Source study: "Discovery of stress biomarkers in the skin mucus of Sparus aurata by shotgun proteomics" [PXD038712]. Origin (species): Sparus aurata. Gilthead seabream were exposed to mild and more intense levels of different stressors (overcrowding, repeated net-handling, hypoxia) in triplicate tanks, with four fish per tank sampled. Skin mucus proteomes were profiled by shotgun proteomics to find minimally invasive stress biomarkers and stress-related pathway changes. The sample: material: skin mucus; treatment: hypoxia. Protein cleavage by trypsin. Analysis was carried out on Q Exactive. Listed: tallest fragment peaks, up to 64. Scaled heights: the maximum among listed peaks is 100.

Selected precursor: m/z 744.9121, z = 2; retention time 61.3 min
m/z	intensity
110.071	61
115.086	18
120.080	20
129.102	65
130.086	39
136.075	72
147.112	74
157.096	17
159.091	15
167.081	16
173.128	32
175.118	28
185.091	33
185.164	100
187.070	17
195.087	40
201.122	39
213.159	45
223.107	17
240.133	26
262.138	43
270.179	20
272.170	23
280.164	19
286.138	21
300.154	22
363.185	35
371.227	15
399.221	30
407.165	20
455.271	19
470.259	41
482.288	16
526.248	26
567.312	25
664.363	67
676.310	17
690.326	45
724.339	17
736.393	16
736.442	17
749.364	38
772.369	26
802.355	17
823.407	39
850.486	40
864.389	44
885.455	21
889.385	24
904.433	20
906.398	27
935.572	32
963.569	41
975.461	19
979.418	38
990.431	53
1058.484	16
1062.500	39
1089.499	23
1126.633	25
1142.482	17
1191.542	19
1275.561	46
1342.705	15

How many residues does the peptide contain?
Number of residues: 13.

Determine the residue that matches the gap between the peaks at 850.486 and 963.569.
Measured gap 113.083 versus residue mass 113.084: a match to leucine or isoleucine (L/I).

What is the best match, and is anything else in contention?
RLGQPAINIYTDK
Estimated confidence: almost certain

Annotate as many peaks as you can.
147.112 = y1, 262.138 = y2, 363.185 = y3, 526.248 = y4, 455.271 = b4, 736.442 = b7, 850.486 = b8, 963.569 = b9, 482.288 = b9++, 1126.633 = b10, 1342.705 = b12, 129.102 = y1-H2O, 130.086 = y1-NH3, 935.572 = a9, 736.393 = parent-NH3++, 136.075 = immonium Y

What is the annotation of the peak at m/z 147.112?
m/z 147.112 = y1; the last residue (K), charge 1+.

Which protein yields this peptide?
EWS RNA-binding protein 1b (ewsr1b, A0A671V4D0), residues 352 to 364.

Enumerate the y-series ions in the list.
y1, y2, y3 and y4.